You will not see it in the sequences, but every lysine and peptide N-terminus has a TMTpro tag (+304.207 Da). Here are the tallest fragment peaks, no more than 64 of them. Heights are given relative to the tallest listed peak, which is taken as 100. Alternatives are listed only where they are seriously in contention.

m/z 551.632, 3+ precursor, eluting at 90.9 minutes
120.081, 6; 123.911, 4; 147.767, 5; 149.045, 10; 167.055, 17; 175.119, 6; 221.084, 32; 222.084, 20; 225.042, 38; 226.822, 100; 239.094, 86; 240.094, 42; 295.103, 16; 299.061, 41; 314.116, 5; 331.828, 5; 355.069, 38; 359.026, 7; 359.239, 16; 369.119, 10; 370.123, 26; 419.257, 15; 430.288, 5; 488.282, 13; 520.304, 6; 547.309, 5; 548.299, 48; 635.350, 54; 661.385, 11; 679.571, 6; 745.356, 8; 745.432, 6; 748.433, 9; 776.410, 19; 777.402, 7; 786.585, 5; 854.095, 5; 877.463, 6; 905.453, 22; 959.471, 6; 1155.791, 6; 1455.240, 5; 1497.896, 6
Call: NELDEIFEALR (prob. 99%)
Elemental formula: C67[13C]7H118N16[15N]2O24 | Monoisotopic mass: 1651.8742 Da | Explained intensity: 29% | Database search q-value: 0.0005 | Observed mass: 1651.874 Da | Order taken from the database: A9-L10
Peaks accounted for: 175.119 y1, 359.239 y3, 488.282 y4, 635.350 y5, 748.433 y6, 419.257 b1, 548.299 b2, 661.385 b3, 776.410 b4, 905.453 b5, 520.304 a2, 877.463 a5, 120.081 immonium F

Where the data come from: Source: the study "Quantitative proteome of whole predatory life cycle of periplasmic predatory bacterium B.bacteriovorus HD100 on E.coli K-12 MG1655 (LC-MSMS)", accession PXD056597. The biological material was derived from Bdellovibrio bacteriovorus HD100. Sample conditions: strain: HD100 and K-12 MG1655; material: cell pellet; genotype: wild type; medium: Ca/HEPES buffer. The proteins underwent trypsin digestion. The instrument used was Orbitrap Fusion Lumos.